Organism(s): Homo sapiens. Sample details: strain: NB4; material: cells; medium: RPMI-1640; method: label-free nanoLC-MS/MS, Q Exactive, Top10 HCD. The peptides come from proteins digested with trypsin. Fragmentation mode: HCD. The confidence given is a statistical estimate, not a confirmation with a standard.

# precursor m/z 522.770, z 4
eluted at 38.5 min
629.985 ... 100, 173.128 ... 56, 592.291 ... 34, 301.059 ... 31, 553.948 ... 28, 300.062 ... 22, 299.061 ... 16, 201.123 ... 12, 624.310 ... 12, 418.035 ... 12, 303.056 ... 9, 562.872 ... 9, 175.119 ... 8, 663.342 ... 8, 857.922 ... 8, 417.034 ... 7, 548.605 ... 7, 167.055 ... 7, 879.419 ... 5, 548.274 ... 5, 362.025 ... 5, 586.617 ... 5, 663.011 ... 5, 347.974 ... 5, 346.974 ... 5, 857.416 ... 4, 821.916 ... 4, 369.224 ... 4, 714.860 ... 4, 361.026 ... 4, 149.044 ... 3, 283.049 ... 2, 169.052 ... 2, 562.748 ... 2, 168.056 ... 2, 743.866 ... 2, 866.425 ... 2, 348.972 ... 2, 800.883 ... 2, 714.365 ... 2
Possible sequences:
* TVIDSQTHYRLREAQDR (confidence 0.90)
Mods: none
Elemental formula: C87H142N30O30
Calculated mass: 2087.0508 Da
Organism: Homo sapiens
Neutral mass: 2087.051 Da
Order taken from the database: S5-D16
Peak labels: 173.13 [a_2], 175.12 [y_1], 201.12 [b_2], 553.95 [y_13³⁺], 592.29 [y_14³⁺], 629.99 [y_15³⁺], 663.01 [y_16³⁺], 663.34 [y_10-H2O²⁺], 714.37 [y_11-NH3²⁺], 879.42 [y_14-NH3²⁺]